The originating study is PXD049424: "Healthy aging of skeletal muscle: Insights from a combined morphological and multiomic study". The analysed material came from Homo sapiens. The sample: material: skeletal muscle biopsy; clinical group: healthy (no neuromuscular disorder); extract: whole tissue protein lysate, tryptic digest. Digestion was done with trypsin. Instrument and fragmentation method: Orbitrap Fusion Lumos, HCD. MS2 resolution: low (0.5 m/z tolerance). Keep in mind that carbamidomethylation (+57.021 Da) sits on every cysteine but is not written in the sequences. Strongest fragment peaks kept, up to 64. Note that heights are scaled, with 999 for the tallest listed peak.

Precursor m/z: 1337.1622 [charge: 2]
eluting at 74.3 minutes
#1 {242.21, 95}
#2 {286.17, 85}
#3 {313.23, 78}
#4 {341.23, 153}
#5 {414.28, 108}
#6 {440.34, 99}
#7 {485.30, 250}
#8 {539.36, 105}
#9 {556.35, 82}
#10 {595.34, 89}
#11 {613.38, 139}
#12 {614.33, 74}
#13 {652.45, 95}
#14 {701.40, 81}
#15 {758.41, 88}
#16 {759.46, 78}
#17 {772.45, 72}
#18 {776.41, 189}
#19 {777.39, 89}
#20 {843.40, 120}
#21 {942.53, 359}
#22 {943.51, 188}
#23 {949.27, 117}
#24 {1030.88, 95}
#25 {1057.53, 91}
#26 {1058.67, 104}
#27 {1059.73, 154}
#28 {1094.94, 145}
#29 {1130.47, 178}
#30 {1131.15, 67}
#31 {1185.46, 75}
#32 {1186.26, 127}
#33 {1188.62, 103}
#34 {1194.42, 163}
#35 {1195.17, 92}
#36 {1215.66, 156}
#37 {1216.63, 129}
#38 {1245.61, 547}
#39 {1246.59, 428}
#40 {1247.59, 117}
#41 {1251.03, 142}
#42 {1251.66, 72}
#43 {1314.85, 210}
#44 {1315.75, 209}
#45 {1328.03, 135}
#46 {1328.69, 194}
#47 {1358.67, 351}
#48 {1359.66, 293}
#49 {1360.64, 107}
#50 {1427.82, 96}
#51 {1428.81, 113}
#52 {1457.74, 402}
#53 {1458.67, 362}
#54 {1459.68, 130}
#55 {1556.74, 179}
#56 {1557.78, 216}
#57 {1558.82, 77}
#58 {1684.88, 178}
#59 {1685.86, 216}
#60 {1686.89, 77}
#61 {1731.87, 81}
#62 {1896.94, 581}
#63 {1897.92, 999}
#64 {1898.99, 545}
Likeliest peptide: unassigned